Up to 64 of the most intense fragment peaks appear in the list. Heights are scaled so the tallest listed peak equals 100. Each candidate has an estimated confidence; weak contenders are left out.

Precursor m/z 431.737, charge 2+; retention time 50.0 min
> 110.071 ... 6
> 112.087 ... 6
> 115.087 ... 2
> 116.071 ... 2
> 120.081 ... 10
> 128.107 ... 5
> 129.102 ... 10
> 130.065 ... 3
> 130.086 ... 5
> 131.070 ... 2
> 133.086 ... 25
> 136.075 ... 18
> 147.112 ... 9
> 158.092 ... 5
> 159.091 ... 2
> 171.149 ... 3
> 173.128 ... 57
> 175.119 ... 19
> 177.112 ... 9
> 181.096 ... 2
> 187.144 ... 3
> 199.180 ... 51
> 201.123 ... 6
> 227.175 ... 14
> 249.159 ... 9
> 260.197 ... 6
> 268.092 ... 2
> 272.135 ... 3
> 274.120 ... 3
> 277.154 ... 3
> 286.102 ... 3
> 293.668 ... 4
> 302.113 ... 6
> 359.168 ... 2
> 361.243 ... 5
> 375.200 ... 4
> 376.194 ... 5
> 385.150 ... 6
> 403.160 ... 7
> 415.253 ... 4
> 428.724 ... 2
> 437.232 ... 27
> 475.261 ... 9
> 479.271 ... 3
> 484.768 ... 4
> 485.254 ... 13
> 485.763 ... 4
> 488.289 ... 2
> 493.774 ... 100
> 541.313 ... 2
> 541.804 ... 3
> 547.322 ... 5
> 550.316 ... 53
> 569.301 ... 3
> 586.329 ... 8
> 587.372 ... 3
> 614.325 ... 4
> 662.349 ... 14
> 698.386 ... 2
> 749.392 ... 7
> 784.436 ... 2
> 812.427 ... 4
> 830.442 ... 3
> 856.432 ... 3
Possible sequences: {"SIDWTIK": "fairly high, 85%", "other": "very low, 15%"}
Formula: C40H63N9O12 | Monoisotopic mass: 861.4596 Da | Matched intensity: 19% | Bonds covered: 5 of 6 | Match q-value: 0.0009 | Neutral mass: 861.459 Da | Residues whose order the peaks leave open: S1-I2
Labelled peaks: {"y1-H2O": 129.102, "y1-NH3": 130.086, "y1": 147.112, "W immonium": 159.091, "a2": 173.128, "b2": 201.123, "y2": 260.197, "y3": 361.243, "y4": 547.322, "y5": 662.349}

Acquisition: Sample source (organism): Drosophila melanogaster. Proteolysis: trypsin. Instrument: Q Exactive; fragmentation: HCD.